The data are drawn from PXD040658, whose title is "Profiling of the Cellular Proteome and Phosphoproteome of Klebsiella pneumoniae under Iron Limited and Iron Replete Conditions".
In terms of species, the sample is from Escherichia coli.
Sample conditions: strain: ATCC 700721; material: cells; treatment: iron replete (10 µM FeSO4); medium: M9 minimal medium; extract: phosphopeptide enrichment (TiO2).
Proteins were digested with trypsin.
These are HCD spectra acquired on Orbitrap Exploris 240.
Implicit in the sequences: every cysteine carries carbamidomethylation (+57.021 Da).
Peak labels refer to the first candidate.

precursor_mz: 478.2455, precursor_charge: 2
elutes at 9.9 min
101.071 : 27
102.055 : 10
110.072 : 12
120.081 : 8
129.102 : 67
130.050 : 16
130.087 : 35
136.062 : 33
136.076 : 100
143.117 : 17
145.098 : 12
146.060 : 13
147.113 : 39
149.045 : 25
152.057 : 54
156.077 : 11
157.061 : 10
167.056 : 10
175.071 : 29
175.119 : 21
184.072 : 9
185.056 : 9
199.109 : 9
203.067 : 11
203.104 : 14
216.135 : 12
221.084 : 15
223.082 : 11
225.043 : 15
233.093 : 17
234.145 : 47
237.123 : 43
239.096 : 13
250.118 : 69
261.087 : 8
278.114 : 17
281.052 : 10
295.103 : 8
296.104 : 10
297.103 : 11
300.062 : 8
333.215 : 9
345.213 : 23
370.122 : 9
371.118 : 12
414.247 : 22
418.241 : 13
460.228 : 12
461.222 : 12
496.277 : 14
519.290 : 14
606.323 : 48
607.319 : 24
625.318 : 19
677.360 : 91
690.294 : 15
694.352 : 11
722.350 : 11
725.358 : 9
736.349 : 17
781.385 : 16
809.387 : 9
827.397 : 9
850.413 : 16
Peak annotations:
| m/z | ion |
|---|---|
| 136.076 | immonium Y |
| 129.102 | y1-H2O |
| 234.145 | y2 |
| 147.113 | y1 |
| 130.087 | y1-NH3 |
| 130.050 | b1 |
| 781.385 | a7 |
| 216.135 | y2-H2O |
| 722.350 | b6 |
| 694.352 | a6 |
| 102.055 | a1 |
| 809.387 | b7 |
Proposed peptides:
1. [+42.0106]-SVRYSSSK, 90%
PTMs: acetylation on the N-terminus | Monoisotopic mass: 954.4771 Da | Mass error: -0.6 ppm | Intensity explained: 28% | Taxon: Homo sapiens | Measured neutral mass: 954.476 Da